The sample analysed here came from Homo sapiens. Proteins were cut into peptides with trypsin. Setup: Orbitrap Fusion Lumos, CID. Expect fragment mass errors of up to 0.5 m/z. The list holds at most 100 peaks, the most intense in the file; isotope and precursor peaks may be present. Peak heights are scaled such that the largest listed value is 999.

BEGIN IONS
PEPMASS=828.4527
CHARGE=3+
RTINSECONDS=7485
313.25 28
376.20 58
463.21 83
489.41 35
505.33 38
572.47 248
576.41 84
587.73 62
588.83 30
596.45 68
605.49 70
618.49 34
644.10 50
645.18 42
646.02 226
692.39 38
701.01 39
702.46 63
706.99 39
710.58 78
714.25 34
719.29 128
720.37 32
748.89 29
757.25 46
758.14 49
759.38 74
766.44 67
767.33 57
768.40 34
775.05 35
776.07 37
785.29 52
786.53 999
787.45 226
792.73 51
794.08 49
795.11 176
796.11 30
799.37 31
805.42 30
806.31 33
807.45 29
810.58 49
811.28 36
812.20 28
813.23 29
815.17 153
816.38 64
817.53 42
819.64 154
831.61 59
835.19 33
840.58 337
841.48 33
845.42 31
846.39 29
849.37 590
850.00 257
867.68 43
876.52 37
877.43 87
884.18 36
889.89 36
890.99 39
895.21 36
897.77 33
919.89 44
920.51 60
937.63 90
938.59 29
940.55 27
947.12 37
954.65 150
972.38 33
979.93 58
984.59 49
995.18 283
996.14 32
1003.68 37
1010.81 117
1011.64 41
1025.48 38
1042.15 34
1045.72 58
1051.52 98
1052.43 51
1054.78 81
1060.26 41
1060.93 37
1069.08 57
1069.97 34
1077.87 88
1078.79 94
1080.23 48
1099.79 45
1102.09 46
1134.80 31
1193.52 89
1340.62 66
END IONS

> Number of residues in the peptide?
18 amino acid residues.

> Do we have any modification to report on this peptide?
Yes, the peptide is modified: a TMT 6/10/11-plex tag on K13 and a TMT 6/10/11-plex tag on K18.

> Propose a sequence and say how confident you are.
DGIDDESYGQIFK(+229.16)PIISK(+229.16)
Estimated probability: 99%

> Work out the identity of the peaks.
[(786.53, "y(5)+"), (849.37, "b(13)++"), (840.58, "b(13)-H2O++"), (572.47, "y(6)++"), (787.45, "y(5)+ 13C"), (646.02, "y(7)++"), (795.11, "y(10)++"), (954.65, "b(15)++"), (1010.81, "b(16)++"), (1193.52, "b(11)+"), (877.43, "b(8)-H2O+"), (576.41, "y(3)+"), (463.21, "y(2)+"), (1054.78, "b(17)++"), (1340.62, "b(12)+"), (376.20, "y(1)+"), (895.21, "b(8)+")]

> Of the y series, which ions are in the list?
y1, y2, y3, y5, y6, y7 and y10.

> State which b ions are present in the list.
b8, b11, b12, b13, b15, b16 and b17.